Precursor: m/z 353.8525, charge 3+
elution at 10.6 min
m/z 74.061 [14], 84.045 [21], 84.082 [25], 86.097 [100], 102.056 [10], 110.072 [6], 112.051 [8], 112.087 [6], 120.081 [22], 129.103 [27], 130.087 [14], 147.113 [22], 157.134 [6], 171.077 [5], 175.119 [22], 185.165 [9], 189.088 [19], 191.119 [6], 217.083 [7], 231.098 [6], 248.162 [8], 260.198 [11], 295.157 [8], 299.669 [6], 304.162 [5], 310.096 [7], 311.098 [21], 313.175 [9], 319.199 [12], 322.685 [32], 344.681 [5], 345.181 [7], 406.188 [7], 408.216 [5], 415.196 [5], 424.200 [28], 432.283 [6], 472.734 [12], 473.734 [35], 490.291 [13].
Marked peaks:
imm. E-H2O	84.045
imm. L/I	86.097
imm. E	102.056
imm. R-NH3	112.087
y1	175.119
a2	185.165
y4++	295.157
y2	304.162
y6-H2O++	415.196
y6++	424.200
y7++	473.734
Proposed peptides: {"IVEEERER": "98%"}
Chemical formula: C43H74N14O17 | Matched intensity: 42% | Cleavages seen: 5 of 7 | From protein: Coiled-coil domain-containing protein 137 (CCDC137, Q6PK04) | Position in protein: 250-257 | Species: Homo sapiens | Measured neutral mass: 1058.536 Da

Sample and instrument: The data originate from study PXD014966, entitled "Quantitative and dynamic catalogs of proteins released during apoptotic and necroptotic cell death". Species sampled: Homo sapiens. The sample: treatment: vehicle (DMSO); time: 7 h; method: label-free. Proteins were subjected to digestion with trypsin. Fragmentation type: HCD.